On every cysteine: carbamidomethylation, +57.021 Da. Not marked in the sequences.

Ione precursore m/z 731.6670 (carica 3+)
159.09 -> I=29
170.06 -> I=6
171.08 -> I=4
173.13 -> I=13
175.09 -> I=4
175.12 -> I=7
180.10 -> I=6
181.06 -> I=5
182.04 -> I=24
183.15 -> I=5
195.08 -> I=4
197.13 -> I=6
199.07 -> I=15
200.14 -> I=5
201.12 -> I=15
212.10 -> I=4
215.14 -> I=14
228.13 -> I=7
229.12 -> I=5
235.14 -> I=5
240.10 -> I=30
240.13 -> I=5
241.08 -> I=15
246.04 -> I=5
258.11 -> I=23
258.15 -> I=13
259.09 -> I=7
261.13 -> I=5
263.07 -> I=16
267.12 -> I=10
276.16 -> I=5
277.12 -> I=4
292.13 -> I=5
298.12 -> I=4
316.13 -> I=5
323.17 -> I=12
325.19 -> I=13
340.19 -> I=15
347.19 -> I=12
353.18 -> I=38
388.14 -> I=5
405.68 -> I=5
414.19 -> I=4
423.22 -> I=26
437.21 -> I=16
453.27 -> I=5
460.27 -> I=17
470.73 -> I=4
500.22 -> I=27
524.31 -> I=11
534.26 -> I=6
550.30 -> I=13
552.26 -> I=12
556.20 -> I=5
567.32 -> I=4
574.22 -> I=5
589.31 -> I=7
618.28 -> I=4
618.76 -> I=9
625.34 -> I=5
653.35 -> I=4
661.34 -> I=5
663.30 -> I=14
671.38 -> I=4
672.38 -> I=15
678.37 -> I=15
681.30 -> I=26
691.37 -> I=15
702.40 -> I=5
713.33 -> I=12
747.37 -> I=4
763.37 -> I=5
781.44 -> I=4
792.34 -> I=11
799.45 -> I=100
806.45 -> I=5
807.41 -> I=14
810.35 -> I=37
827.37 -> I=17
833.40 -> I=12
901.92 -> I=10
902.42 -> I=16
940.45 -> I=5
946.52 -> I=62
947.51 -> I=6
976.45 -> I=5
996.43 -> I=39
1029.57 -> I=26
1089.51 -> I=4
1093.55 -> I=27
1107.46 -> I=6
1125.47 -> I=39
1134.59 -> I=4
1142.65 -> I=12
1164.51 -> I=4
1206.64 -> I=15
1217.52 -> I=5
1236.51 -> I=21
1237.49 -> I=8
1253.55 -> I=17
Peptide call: DM(+15.99)KPPQNLQEWEEEFEK
Confidence: 99%
Modified residues: oxidation on M2 | Intensity explained: 36% | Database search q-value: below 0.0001 | Species: Mytilus edulis | Observed mass: 2191.979 Da
Fragment ions: {"159.09": "Imm-W", "199.07": "b2-CH4SO+", "258.15": "y2-H2O+", "263.07": "b2+", "276.16": "y2+", "323.17": "PPQ internal", "388.14": "EEE internal", "405.68": "y6++", "414.19": "b7++", "423.22": "y3+", "437.21": "PPQN internal", "470.73": "b8++", "534.26": "y4-H2O+", "550.30": "PPQNL internal", "552.26": "y4+", "618.76": "y9-NH3++", "663.30": "y5-H2O+", "681.30": "y5+", "713.33": "b6+", "763.37": "b7-CH4SO+", "792.34": "y6-H2O+", "810.35": "y6+", "827.37": "b7+", "901.92": "y14++", "902.42": "y14++ iso1", "940.45": "b8+", "996.43": "y7+", "1107.46": "y8-H2O+", "1125.47": "y8+", "1236.51": "y9-NH3+", "1253.55": "y9+"}

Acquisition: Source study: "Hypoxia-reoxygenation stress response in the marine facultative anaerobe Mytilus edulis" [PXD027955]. The sample was sourced from Mytilus edulis. Sample conditions: material: digestive gland mitochondria; extract: phosphoprotein enrichment; treatment: normoxic control. The protein sample was treated with trypsin for digestion. Run on Q Exactive.